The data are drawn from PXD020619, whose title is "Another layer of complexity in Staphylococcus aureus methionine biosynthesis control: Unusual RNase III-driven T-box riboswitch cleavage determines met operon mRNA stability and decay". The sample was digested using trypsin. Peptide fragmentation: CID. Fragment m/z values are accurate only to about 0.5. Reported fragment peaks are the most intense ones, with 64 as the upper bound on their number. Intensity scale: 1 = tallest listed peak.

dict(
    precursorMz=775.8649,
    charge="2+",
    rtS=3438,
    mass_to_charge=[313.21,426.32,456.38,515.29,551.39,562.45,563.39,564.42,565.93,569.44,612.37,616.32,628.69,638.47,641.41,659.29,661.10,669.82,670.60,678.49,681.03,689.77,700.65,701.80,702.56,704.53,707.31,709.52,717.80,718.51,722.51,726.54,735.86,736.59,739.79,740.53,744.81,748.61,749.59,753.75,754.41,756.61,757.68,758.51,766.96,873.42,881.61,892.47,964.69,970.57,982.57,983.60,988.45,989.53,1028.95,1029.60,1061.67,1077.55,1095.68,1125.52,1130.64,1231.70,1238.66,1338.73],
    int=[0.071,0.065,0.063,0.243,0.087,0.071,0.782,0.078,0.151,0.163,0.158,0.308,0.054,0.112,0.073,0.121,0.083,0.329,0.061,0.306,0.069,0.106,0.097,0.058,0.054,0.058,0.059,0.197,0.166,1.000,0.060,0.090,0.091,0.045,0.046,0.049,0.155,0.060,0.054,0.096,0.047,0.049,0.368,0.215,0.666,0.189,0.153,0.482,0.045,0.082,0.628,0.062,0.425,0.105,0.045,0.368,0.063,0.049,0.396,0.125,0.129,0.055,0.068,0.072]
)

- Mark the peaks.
  313.21 y3
426.32 y4
563.39 y5
678.49 y6
892.47 y8
1029.60 y9
515.29 y9^2+
1130.64 y10
565.93 y10^2+
1231.70 y11
616.32 y11^2+
689.77 y12^2+
718.51 y13^2+
659.29 b6
873.42 b8
988.45 b9
1125.52 b10
1238.66 b11
709.52 y13-18^2+
641.41 b6-18
970.57 b9-18
1338.73 a13
766.96 prec-18^2+
564.42 y5 isotope
989.53 b9 isotope

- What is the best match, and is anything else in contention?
  1. DGFTTHDVDHIAGR[+10.0083] (confidence 99%)

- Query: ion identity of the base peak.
  The ion at m/z 718.51 is y13^2+, corresponding to the last 13 residues (GFTTHDVDHIAGR), charge 2+.

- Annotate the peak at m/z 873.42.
  m/z 873.42 = b8; the first 8 residues (DGFTTHDV), charge 1+.

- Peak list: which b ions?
  b6, b8, b9, b10 and b11.

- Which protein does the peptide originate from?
  Putative dipeptidase SAV1751 (SAV1751, Q7A2R1), residues 56 to 69.